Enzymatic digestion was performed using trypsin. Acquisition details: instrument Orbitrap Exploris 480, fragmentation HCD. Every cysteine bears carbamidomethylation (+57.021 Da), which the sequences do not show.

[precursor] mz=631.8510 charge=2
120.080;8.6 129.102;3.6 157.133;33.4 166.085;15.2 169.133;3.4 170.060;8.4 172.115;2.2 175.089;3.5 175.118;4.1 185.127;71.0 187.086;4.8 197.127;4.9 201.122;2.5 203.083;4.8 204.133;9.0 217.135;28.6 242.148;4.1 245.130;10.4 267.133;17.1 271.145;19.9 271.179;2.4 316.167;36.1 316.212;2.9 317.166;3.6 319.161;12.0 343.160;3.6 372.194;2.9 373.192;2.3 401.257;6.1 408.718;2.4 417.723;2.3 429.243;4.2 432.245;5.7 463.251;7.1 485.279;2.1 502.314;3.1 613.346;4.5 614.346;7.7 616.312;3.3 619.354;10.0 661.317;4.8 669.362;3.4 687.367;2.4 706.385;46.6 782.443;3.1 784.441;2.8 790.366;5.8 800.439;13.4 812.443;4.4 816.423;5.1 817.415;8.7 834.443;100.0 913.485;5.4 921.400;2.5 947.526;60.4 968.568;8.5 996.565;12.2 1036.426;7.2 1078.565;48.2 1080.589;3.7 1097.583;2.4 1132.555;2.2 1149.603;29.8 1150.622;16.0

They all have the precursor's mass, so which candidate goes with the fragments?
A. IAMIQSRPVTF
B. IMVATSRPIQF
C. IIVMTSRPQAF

A fits best. Number of matched b and y ions: 14 for A, 4 for B and 2 for C.

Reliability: high, 99%
Identified fragments:
immonium F	120.080
a2	157.133
y1	166.085
int. PV-CO	169.133
int. AM-CO	175.089
b2	185.127
int. PV	197.127
int. VT	201.122
int. AM	203.083
int. MI-CO	217.135
int. IQ	242.148
int. MI	245.130
y2	267.133
b3	316.167
int. QSR	372.194
int. MIQ	373.192
y7-H2O++	408.718
y7++	417.723
y4	463.251
int. IQSR	485.279
y5	619.354
y6	706.385
b7	800.439
y7-NH3	817.415
y7	834.443
y8	947.526
a9	968.568
b9	996.565
y9	1078.565
b10-NH3	1080.589
y10	1149.603